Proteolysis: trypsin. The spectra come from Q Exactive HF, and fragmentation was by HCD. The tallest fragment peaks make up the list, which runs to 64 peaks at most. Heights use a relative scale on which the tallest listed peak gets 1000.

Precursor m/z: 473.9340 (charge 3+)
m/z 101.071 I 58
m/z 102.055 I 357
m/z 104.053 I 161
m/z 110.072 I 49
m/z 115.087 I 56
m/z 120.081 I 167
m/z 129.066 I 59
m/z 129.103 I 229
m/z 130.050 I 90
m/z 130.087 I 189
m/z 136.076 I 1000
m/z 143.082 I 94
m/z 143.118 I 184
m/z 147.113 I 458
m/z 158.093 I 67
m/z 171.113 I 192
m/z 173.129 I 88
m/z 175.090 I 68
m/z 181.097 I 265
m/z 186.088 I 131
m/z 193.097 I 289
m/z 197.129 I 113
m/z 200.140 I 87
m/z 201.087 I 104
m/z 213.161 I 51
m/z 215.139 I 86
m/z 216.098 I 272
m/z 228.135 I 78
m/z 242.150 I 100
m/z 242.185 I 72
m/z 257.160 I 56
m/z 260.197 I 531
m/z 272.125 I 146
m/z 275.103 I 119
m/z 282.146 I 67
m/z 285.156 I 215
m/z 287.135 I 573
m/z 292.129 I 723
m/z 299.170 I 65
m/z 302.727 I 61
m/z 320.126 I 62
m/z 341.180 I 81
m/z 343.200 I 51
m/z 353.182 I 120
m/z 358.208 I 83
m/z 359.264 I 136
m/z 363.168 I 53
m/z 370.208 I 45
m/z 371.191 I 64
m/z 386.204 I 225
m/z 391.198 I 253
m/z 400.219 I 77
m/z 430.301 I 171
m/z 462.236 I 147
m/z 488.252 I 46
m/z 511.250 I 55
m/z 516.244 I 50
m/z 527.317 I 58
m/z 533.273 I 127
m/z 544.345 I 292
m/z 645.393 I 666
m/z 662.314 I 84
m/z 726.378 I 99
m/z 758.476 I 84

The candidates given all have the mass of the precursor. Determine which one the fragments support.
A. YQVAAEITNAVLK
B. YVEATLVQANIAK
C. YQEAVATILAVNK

Choice A (YQVAAEITNAVLK). In terms of matched b and y ions, the counts are 12 for A, 1 for B and 5 for C.

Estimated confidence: almost certain
Identified fragments:
101.071 → imm(Q)
102.055 → imm(E)
115.087 → int AA-CO
129.103 → y(1)-H2O+
130.087 → y(1)-NH3+
136.076 → imm(Y)
143.082 → int AA
143.118 → int VA-CO
147.113 → y(1)+
158.093 → int NA-CO
171.113 → int VA
186.088 → int NA
197.129 → int IT-H2O
200.140 → int QV-CO
201.087 → int AE
213.161 → int VL
215.139 → int IT
216.098 → int TN
228.135 → int QV
242.150 → int VAA
242.185 → y(2)-H2O+
260.197 → y(2)+
272.125 → int AAE
275.103 → b(2)-NH3+
285.156 → int NAV
287.135 → int TNA
292.129 → b(2)+
299.170 → int QVA
359.264 → y(3)+
370.208 → int QVAA
371.191 → int VAAE
386.204 → int TNAV
391.198 → b(3)+
400.219 → int ITNA
430.301 → y(4)+
462.236 → b(4)+
516.244 → b(5)-NH3+
527.317 → y(5)-NH3+
533.273 → b(5)+
544.345 → y(5)+
645.393 → y(6)+
662.314 → b(6)+
758.476 → y(7)+